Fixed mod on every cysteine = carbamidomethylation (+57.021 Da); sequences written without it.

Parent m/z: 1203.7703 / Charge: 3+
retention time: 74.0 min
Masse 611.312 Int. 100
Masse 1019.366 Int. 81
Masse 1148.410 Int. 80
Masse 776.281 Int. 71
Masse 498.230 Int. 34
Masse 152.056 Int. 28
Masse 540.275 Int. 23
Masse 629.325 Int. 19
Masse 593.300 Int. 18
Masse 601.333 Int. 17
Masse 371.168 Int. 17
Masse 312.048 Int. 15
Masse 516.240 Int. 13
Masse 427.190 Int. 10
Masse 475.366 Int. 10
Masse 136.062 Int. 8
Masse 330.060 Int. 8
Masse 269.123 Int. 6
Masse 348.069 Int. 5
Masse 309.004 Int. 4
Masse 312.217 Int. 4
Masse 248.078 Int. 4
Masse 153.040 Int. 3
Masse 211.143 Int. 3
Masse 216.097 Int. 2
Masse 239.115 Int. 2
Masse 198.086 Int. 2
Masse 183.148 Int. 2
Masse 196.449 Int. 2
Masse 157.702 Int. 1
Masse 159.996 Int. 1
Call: GASAATGIPLES(ph)DEDS(ph)NDNDNDLENENCMHTN
Confidence: uncertain
Marked peaks:
Masse 611.312 Int. 100 = b8-H2O
Masse 1019.366 Int. 81 = y8
Masse 1148.410 Int. 80 = y9
Masse 776.281 Int. 71 = y6
Masse 498.230 Int. 34 = b7-H2O
Masse 152.056 Int. 28 = ?
Masse 540.275 Int. 23 = ?
Masse 629.325 Int. 19 = b8
Masse 593.300 Int. 18 = ?
Masse 601.333 Int. 17 = a8
Masse 371.168 Int. 17 = y3
Masse 312.048 Int. 15 = ?
Masse 516.240 Int. 13 = b7
Masse 427.190 Int. 10 = ?
Masse 475.366 Int. 10 = ?
Masse 136.062 Int. 8 = ?
Masse 330.060 Int. 8 = ?
Masse 269.123 Int. 6 = b4-H2O
Masse 348.069 Int. 5 = ?
Masse 309.004 Int. 4 = ?
Masse 312.217 Int. 4 = ?
Masse 248.078 Int. 4 = ?
Masse 153.040 Int. 3 = ?
Masse 211.143 Int. 3 = internal IP
Masse 216.097 Int. 2 = b3
Masse 239.115 Int. 2 = internal HT
Masse 198.086 Int. 2 = b3-H2O
Masse 183.148 Int. 2 = internal IP-CO
Masse 196.449 Int. 2 = ?
Masse 157.702 Int. 1 = ?
Masse 159.996 Int. 1 = ?

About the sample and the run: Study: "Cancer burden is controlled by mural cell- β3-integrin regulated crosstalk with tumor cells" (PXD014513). This one is from Mus musculus. The study asks how beta3-integrin on mural cells (pericytes) controls paracrine crosstalk with tumor cells. Phosphoproteomes were compared between wild-type and beta3-integrin-null pericytes, and between B16F0 melanoma cells treated for 24 hours with conditioned medium from wild-type or beta3-integrin-null pericytes. Sample conditions: extract: TiO2 phosphopeptide enrichment. Protease for the digest: trypsin. MS instrument: Q Exactive Plus.